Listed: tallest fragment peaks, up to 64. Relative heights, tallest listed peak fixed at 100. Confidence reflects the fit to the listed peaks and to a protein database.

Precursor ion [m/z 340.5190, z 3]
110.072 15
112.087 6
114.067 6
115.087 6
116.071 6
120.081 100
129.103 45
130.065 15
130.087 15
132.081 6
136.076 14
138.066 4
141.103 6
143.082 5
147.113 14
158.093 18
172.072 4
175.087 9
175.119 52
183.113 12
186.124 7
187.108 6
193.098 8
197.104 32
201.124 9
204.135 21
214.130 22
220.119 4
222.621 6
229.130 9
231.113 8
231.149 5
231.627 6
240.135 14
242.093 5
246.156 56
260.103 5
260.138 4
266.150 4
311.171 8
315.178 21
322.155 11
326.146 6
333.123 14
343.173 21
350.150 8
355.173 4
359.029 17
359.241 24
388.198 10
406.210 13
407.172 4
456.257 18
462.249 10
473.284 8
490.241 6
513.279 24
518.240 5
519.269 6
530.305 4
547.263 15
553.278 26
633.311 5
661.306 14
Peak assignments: y1 175.119, y2 246.156, y3 359.241, y4 473.284, y5 530.305, b2 214.130, b3 343.173, b4 490.241, b5 547.263, b6 661.306, y1-NH3 158.093, y2-NH3 229.130, y4-NH3 456.257, y5-NH3 513.279, b2-NH3 197.104, b3-NH3 326.146, b6-H2O 2+ 322.155, a3 315.178, a4 462.249, a5 519.269, a6 633.311, int. GN 172.072, imm(R-NH3) 112.087, imm(F) 120.081
Sequence: GREFGNLAR
Probability correct: 99%
Next best: none
Modifications: none; Formula: C43H70N16O13; Calculated monoisotopic mass: 1018.5308 Da; Bond coverage: 7 of 8; Protein: Cytochrome b-c1 complex subunit 8 (Uqcrq, Q9CQ69); Residues the ladder does not order: G1-R2

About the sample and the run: Sample: Mus musculus. Recorded for this sample: strain: C57BL/6J; material: isolated lung alveolar type 2 cells; genotype: Sftpc I73T knock-in with Emc3 deletion in AT2 cells (I73T/CreERT;Emc3 flox/flox). Digested with trypsin. Peptides were fragmented with HCD and the spectra were recorded on Q Exactive HF.